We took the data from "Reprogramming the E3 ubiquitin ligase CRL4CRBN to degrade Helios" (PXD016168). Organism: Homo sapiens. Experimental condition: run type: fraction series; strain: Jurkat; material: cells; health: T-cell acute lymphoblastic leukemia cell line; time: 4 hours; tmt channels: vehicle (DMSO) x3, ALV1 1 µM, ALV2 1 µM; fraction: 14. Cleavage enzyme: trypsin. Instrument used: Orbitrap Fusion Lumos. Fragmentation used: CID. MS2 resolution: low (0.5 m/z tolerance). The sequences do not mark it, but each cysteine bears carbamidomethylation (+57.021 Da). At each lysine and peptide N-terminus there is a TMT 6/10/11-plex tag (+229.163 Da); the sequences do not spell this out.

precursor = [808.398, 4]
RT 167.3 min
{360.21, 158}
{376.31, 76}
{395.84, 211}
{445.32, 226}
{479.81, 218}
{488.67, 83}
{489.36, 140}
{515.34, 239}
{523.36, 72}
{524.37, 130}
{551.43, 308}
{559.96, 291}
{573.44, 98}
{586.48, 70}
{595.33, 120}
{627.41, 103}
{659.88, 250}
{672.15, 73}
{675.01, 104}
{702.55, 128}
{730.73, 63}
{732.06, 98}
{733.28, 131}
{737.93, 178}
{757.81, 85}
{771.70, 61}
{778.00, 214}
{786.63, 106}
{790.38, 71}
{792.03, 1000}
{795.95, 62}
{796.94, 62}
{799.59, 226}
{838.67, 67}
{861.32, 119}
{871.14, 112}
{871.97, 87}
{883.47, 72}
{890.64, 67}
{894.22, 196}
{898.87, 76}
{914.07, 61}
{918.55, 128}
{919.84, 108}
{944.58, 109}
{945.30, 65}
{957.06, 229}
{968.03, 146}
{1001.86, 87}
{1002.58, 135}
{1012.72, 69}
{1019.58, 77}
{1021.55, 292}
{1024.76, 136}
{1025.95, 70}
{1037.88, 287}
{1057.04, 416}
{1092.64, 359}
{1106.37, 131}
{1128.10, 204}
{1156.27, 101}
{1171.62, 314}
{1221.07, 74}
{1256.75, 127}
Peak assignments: 573.44 = y4 | 1106.37 = y9 | 883.47 = y15(2+) | 957.06 = y16(2+) +F | 1021.55 = y17(2+) +E | 1057.04 = y18(2+) +A | 1092.64 = y19(2+) +A | 1128.10 = y20(2+) +A | 1171.62 = y21(2+) +S | 1256.75 = y23(2+) +AV | 894.22 = y25(3+) +PA | 551.43 = b3 +ALH | 360.21 = b5(2+) +PA | 790.38 = b6 +A | 395.84 = b6(2+) | 445.32 = b7(2+) +V | 524.37 = b9(2+) +SA | 559.96 = b10(2+) +A | 595.33 = b11(2+) +A | 659.88 = b12(2+) +E | 890.64 = b16(2+) | 1156.27 = b21(2+) | 523.36 = a3
Suggested sequence: ALHPAAVSAAAEFENAESEADFSIHFNR [high]
Modifications: only the fixed ones; Chemical formula: C140[13C]4H213N38[15N]O46; Theoretical neutral mass: 3229.5631 Da; Explained intensity: 45%; Bonds covered: 14 of 27; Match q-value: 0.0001; Measured neutral mass: 3229.563 Da; Residues whose order the peaks leave open: A1-H3, P4-A5, E14-A16, E17-E19, A20-D21, F22-I24, H25-R28